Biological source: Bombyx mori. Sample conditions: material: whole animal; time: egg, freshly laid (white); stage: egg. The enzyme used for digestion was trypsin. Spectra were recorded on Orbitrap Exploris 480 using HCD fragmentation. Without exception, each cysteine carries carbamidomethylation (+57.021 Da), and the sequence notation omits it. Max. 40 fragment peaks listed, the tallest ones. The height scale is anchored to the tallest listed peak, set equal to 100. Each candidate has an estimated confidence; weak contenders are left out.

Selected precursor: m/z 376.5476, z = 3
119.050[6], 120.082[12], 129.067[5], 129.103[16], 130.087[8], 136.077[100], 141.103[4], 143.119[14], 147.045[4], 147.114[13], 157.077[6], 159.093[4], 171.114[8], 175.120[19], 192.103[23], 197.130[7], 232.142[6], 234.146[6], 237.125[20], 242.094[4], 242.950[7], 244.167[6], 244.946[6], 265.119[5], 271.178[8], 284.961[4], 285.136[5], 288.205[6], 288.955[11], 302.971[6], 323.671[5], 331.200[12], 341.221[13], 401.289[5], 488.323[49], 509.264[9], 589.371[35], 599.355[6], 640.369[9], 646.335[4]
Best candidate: AGIATHFVPSK [probable, 90%]
Precursor error: +6.6 ppm; Matched intensity: 15%; Cleavages seen: 4 of 10; Source protein: 3-hydroxyisobutyryl-CoA hydrolase, mitochondrial (A0A8R2QV38); Observed mass: 1126.621 Da
Annotation:
119.050[6] none, 120.082[12] imm F, 129.067[5] b2, 129.103[16] y1-H2O, 130.087[8] y1-NH3, 136.077[100] none, 141.103[4] none, 143.119[14] none, 147.045[4] none, 147.114[13] y1, 157.077[6] none, 159.093[4] none, 171.114[8] none, 175.120[19] none, 192.103[23] none, 197.130[7] none, 232.142[6] none, 234.146[6] y2, 237.125[20] none, 242.094[4] none, 242.950[7] none, 244.167[6] none, 244.946[6] none, 265.119[5] none, 271.178[8] none, 284.961[4] none, 285.136[5] none, 288.205[6] none, 288.955[11] none, 302.971[6] none, 323.671[5] none, 331.200[12] y3, 341.221[13] none, 401.289[5] none, 488.323[49] none, 509.264[9] none, 589.371[35] none, 599.355[6] none, 640.369[9] none, 646.335[4] none